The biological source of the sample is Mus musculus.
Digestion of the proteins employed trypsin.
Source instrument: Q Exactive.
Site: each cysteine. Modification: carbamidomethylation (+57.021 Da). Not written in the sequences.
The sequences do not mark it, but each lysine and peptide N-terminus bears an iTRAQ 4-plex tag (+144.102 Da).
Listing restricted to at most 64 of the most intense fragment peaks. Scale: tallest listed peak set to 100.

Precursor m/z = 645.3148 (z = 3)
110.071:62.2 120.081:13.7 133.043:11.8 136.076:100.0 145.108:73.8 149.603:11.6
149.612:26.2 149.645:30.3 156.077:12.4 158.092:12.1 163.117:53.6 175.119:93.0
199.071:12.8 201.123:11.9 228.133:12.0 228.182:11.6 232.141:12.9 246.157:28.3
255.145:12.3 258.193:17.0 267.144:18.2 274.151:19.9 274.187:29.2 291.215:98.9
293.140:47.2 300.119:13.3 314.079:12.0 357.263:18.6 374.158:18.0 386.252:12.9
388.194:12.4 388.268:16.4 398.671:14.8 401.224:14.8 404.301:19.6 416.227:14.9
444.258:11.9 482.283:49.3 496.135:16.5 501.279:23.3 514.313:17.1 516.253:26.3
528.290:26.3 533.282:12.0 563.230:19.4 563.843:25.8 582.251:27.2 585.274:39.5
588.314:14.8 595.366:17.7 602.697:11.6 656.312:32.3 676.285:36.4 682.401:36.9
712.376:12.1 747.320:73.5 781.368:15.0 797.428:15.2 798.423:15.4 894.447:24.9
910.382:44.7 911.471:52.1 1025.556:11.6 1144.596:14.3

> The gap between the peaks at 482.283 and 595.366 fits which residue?
The distance between the peaks is 113.083, which fits the residue mass of leucine or isoleucine (L/I), 113.084.

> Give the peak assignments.
mz,ion
175.119,y1+ +R
482.283,y4+ +GLH
595.366,y5+ +I
682.401,y6+ +S
797.428,y7+ +D
911.471,y8+ +N
274.151,b1+ +E
388.194,b2+ +N
516.253,b3+ +Q
676.285,b4+ +C
747.320,b5+ +A
910.382,b6+ +Y
158.092,y1-NH3+
894.447,y8-NH3+
246.157,a1+
201.123,int. SI
228.133,int. IN
110.071,imm. H
133.043,imm. C(cam)
136.076,imm. Y
145.108,tag ion

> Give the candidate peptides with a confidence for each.
ENQCAYINDSIGLHR
Confidence: firm, 99%

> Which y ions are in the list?
y1, y4, y5, y6, y7 and y8.

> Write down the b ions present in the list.
b1, b2, b3, b4, b5 and b6.

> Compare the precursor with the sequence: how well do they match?
Using the theoretical m/z of 645.3151, one obtains an error of -0.4 ppm.

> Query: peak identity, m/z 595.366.
At m/z 595.366 the ion is y5+, which denotes the last 5 residues (IGLHR), charge 1+.